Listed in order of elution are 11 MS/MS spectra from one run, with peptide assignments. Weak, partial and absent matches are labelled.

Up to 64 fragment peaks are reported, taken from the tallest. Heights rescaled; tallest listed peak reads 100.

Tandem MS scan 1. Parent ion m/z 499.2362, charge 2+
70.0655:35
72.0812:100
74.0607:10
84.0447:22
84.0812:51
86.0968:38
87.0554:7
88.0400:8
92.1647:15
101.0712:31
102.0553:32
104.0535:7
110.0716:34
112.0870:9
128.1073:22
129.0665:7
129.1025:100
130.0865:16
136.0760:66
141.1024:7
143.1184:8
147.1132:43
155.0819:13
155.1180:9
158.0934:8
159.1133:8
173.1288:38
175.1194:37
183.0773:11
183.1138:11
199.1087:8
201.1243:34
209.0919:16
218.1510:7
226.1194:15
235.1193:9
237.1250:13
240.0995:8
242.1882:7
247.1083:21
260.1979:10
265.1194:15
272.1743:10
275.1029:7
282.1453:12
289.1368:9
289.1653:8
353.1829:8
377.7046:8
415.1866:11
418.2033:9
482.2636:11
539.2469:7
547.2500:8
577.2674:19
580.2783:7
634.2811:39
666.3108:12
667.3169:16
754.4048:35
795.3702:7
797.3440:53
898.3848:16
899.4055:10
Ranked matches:
1. VTYSEENR - firm, 99%
Ion assignments: V immonium at 72.08 | T immonium at 74.06 | E-H2O immonium at 84.04 | N immonium at 87.06 | E immonium at 102.06 | R-NH3 immonium at 112.09 | Y immonium at 136.08 | y1-NH3 at 158.09 | a2 at 173.13 | y1 at 175.12 | b2-H2O at 183.11 | b2 at 201.12 | y4-H2O++ at 265.12 | y2 at 289.17 | y3 at 418.20 | y4 at 547.25 | y5 at 634.28 | y6 at 797.34 | y7 at 898.38

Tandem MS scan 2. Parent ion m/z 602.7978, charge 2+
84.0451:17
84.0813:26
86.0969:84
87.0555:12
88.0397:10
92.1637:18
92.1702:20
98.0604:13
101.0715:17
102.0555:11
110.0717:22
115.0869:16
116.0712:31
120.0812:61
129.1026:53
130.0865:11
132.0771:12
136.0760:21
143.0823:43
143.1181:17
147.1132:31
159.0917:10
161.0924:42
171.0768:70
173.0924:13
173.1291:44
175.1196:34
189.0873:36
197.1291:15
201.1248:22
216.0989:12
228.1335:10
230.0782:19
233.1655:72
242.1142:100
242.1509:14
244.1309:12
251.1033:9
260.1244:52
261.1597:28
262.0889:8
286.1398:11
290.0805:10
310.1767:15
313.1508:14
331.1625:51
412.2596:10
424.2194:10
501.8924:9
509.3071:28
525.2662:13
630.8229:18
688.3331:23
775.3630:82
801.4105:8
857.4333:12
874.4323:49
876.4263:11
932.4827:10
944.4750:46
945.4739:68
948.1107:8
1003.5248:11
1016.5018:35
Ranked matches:
1. STAAVSYTNYK - firm, 99%
Ion assignments: K-NH3 immonium at 84.08 | N immonium at 87.06 | int. AA-CO at 115.09 | y1-H2O at 129.10 | y1-NH3 at 130.09 | Y immonium at 136.08 | int. AA at 143.08 | y1 at 147.11 | a2 at 161.09 | b2-H2O at 171.08 | int. TA at 173.09 | b2 at 189.09 | int. TN at 216.10 | b3-H2O at 242.11 | int. AAV at 242.15 | int. TAA at 244.13 | int. SY at 251.10 | b3 at 260.12 | y2 at 310.18 | b4-H2O at 313.15 | b4 at 331.16 | y3 at 424.22 | y4 at 525.27 | y5 at 688.33 | y6 at 775.36 | y7 at 874.43 | y8 at 945.47 | y9 at 1016.50

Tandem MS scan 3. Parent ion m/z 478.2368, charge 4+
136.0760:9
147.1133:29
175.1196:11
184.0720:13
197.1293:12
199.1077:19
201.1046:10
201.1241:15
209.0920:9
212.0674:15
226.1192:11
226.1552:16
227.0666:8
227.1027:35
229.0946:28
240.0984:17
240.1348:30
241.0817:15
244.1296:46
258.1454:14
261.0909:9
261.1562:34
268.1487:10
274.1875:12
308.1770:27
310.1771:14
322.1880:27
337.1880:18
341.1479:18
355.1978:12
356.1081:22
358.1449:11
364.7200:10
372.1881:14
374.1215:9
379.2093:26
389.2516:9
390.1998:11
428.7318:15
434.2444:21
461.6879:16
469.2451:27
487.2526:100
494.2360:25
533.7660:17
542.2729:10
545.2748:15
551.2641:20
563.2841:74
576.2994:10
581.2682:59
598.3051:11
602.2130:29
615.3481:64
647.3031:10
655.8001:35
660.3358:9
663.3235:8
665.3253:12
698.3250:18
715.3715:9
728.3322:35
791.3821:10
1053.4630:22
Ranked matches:
1. KEPKPEPMEEDLPENK - fair, 70%
2. EPKPEPMEEDLPENKK - speculative, 20%
Ion assignments (best match): y1 at 147.11 | b2-H2O at 240.13 | y4++ at 244.13 | b2 at 258.15 | y2 at 261.16 | b3-H2O at 337.19 | int. PEN at 341.15 | b3 at 355.20 | int. EED-H2O at 356.11 | int. EPM at 358.14 | y3-H2O at 372.19 | int. EED at 374.12 | y3 at 390.20 | b8++ at 469.25 | y4 at 487.25 | b9++ at 533.77 | int. PMEED at 602.21 | b11++ at 655.80

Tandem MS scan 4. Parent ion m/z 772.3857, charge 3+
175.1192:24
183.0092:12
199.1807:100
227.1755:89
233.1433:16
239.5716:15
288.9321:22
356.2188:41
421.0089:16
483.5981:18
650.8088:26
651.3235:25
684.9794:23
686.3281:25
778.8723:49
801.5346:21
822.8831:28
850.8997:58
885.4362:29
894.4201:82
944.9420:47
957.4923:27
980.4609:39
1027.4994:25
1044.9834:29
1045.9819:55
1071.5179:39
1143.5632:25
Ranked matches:
1. LLEATSGSGGAAGTAGGAHDLSSTAR - good, 90%
Ion assignments: y1 at 175.12 | a2 at 199.18 | b2 at 227.18 | b3 at 356.22 | y15++ at 686.33 | y18++ at 778.87 | y20++ at 850.90 | y21++ at 894.42 | y22++ at 944.94 | y23++ at 980.46 | y24++ at 1044.98 | y11 at 1071.52

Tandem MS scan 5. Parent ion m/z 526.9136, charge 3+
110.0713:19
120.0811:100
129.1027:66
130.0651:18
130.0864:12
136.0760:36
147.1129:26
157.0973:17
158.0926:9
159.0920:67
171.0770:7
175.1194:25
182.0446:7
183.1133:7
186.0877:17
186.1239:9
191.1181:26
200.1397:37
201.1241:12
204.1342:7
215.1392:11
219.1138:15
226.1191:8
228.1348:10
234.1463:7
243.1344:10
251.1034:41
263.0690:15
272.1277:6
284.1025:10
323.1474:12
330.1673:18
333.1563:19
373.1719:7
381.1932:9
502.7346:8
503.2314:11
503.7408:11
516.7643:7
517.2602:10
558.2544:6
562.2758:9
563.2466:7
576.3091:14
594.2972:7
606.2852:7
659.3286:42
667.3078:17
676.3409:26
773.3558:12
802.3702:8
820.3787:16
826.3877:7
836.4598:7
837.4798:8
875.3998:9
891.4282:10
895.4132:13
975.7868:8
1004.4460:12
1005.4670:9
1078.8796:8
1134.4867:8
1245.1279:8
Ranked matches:
1. FANIEEDTPSYHR - firm, 99%
Ion assignments: H immonium at 110.07 | F immonium at 120.08 | Y immonium at 136.08 | y1-NH3 at 158.09 | y1 at 175.12 | a2 at 191.12 | b2 at 219.11 | y5++ at 330.17 | b3 at 333.16 | b5-NH3 at 558.25 | y4 at 562.28 | y5 at 659.33 | y7 at 875.40 | y8 at 1004.45

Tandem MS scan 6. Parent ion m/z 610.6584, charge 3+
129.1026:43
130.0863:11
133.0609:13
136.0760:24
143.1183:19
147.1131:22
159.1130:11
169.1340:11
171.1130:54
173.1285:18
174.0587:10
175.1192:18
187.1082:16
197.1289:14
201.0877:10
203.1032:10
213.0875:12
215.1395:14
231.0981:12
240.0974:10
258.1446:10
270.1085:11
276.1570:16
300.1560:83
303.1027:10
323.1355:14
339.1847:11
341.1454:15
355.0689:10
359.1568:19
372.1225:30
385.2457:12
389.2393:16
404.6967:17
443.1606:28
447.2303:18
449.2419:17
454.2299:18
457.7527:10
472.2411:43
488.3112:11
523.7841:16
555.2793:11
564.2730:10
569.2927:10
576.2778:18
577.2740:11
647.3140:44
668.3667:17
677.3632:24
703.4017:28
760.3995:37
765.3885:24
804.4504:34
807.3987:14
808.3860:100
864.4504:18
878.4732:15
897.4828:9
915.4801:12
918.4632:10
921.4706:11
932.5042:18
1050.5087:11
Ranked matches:
1. DDKIPVTEQTSQVIEK - firm, 99%
Ion assignments: y1-H2O at 129.10 | y1-NH3 at 130.09 | y1 at 147.11 | y2-H2O at 258.14 | y2 at 276.16 | b3-H2O at 341.15 | b3 at 359.16 | y3 at 389.24 | b4-H2O at 454.23 | y8-H2O++ at 457.75 | b4 at 472.24 | y4 at 488.31 | b10-H2O++ at 555.28 | b5 at 569.29 | b6 at 668.37 | y6 at 703.40 | y7 at 804.45 | y8-NH3 at 915.48 | y8 at 932.50

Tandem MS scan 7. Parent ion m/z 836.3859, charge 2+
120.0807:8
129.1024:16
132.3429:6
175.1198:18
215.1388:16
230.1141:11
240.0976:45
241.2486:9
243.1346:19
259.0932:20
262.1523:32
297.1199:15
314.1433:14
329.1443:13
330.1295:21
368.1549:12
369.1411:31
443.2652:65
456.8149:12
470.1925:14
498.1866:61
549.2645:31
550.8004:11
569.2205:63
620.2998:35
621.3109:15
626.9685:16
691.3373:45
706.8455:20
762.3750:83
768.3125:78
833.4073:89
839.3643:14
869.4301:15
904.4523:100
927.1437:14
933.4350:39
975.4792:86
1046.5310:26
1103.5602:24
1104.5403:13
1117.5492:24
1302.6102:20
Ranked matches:
1. (-17.03)-QQEEAQAAAAAASAESR - firm, 99%
Ion assignments: y1 at 175.12 | int. AAS at 230.11 | b2 at 240.10 | int. EE at 259.09 | y2 at 262.15 | int. EAQ at 329.14 | int. EEA at 330.13 | b3 at 369.14 | a4 at 470.19 | b4 at 498.19 | y5 at 549.26 | b5 at 569.22 | y6 at 620.30 | y7 at 691.34 | y8 at 762.38 | b7 at 768.31 | y9 at 833.41 | b8 at 839.36 | y10 at 904.45 | y11 at 975.48 | y12 at 1103.56

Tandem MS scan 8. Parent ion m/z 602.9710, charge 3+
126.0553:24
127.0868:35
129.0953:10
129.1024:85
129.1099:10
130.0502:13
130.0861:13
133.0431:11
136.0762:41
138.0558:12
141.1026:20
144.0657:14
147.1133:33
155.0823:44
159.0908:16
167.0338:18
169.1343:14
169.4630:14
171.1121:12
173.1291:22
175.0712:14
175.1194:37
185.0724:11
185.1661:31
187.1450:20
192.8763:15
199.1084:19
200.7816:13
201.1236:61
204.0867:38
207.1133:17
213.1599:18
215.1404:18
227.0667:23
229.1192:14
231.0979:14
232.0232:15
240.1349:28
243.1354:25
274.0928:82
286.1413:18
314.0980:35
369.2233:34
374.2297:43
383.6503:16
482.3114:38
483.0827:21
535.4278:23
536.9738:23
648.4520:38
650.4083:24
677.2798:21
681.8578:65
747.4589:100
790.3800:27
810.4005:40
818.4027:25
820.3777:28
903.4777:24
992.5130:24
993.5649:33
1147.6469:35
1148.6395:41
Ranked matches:
1. (+42.01)-SDSLDNEEKPPAPPLR - good, 90%
Ion assignments: b1 at 130.05 | y1 at 175.12 | b2-H2O at 227.07 | b3-H2O at 314.10 | y7++ at 374.23 | y4 at 482.31 | y6 at 650.41 | y12++ at 681.86 | y7 at 747.46

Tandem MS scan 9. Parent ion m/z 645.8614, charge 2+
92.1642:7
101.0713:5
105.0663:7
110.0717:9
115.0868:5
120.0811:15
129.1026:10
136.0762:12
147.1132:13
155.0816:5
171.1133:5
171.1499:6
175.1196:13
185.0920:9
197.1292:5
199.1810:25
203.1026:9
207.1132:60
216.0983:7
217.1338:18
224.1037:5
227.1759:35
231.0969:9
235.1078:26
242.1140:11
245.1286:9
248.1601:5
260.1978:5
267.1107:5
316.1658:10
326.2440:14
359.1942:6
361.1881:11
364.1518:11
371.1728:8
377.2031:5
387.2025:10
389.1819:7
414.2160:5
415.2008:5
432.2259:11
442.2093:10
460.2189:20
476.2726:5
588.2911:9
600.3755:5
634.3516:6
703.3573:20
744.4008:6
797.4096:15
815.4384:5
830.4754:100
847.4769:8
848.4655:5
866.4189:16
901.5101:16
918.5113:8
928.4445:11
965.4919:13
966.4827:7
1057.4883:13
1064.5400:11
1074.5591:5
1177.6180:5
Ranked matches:
1. LGTTASVC(+57.02)QLLK - good, 90%
Ion assignments: Q immonium at 101.07 | y1-H2O at 129.10 | y1 at 147.11 | b2 at 171.11 | y2 at 260.20 | y7 at 847.48 | y8 at 918.51 | y11 at 1177.62

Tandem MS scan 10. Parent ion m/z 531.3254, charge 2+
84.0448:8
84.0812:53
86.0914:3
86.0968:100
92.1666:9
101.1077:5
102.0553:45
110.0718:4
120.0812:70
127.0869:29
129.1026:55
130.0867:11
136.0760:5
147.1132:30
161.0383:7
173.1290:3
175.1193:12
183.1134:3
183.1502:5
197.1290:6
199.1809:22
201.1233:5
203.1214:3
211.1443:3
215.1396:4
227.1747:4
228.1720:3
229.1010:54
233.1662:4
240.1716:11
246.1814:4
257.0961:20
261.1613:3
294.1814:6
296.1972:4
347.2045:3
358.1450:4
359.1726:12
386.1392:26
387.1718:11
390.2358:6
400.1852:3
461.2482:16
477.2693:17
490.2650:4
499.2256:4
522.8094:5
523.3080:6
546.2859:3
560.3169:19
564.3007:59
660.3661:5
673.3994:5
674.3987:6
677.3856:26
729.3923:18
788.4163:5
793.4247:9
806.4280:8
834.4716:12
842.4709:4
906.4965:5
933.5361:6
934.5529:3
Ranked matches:
1. KVNLAELFK - firm, 99%
Ion assignments: E-H2O immonium at 84.04 | K-NH3 immonium at 84.08 | L/I immonium at 86.10 | a1 at 101.11 | E immonium at 102.06 | F immonium at 120.08 | y1-H2O at 129.10 | y1-NH3 at 130.09 | y1 at 147.11 | b2-NH3 at 211.14 | b2 at 228.17 | y2 at 294.18 | y3-NH3 at 390.24 | prec-NH3++ at 522.81 | y7 at 834.47 | y8 at 933.54

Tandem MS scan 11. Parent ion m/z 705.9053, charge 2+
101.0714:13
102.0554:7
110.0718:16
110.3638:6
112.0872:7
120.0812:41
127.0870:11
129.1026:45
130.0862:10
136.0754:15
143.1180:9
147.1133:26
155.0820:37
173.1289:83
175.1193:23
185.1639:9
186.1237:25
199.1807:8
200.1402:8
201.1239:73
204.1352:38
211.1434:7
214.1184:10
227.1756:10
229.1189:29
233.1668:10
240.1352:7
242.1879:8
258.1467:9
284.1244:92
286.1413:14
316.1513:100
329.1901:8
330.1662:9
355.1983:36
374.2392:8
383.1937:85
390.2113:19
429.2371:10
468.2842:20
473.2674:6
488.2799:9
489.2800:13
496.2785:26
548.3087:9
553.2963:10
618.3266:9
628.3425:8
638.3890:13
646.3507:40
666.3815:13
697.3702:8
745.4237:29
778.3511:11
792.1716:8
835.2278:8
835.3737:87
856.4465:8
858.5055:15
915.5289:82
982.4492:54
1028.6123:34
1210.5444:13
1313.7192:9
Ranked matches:
1. PGEVLGLVGTNGIGK - good, 90%
Ion assignments: E immonium at 102.06 | a2 at 127.09 | y1-H2O at 129.10 | y1-NH3 at 130.09 | y1 at 147.11 | b2 at 155.08 | y2-H2O at 186.12 | y2 at 204.14 | int. VGT-H2O at 240.14 | int. VGT at 258.15 | b3 at 284.12 | int. GEV at 286.14 | a4 at 355.20 | y4 at 374.24 | b4 at 383.19 | a5 at 468.28 | y5 at 488.28 | b5 at 496.28 | b6 at 553.30 | y7-H2O at 628.34 | a7 at 638.39 | y7 at 646.35 | b7 at 666.38 | y8 at 745.42 | y9 at 858.51 | y10 at 915.53 | y11 at 1028.61
Likely co-fragmented peptide: SLDLFGC(+57.02)EVTNR, 2+, precursor 705.84. Ions: y1 at 175.12 | b2 at 201.12 | b3 at 316.15 | y3 at 390.21 | b4 at 429.24 | y4 at 489.28 | y6 at 778.35 | y7 at 835.37 | y8 at 982.45

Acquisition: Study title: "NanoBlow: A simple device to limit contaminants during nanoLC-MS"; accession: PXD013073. The material is from Mus musculus. Recorded for this sample: material: brain tryptic digest; dose: 100 ng peptide injected. Peptides were produced with trypsin as the protease. Instrument = Q Exactive; fragmentation = HCD.